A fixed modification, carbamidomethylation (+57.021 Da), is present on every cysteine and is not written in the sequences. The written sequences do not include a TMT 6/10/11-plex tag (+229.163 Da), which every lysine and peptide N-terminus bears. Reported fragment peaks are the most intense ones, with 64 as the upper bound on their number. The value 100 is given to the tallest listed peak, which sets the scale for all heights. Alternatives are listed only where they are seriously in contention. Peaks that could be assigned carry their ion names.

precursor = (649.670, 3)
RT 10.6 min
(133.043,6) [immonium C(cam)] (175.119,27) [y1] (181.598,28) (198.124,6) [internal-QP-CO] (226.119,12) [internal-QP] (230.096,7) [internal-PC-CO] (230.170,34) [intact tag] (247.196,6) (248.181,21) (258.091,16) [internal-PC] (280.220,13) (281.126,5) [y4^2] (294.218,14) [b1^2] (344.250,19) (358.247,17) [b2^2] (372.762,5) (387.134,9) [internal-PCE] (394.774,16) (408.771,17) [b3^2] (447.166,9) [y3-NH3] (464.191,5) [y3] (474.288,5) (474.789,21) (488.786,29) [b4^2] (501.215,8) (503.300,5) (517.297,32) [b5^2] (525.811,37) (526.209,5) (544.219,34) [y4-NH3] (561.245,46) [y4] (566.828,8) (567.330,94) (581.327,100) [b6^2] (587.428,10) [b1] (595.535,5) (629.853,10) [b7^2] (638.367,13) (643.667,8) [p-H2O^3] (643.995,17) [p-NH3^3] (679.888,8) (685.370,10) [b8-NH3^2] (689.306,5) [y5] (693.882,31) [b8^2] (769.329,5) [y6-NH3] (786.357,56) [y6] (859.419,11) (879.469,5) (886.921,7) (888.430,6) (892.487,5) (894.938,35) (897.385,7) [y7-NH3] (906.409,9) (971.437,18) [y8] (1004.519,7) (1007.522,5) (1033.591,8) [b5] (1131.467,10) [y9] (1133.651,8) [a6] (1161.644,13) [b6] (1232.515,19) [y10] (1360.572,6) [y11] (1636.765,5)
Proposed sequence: KQTCGQPQPCER (secure)
PTMs: only the fixed ones
Matched intensity: 62%
Cleavages seen: 10 of 11
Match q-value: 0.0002
Order not shown by the fragments: C10-E11

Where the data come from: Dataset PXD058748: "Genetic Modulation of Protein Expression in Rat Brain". The analysed material came from Rattus norvegicus. The sample: material: whole brain. Protease used: trypsin. Measured on Orbitrap Fusion (HCD).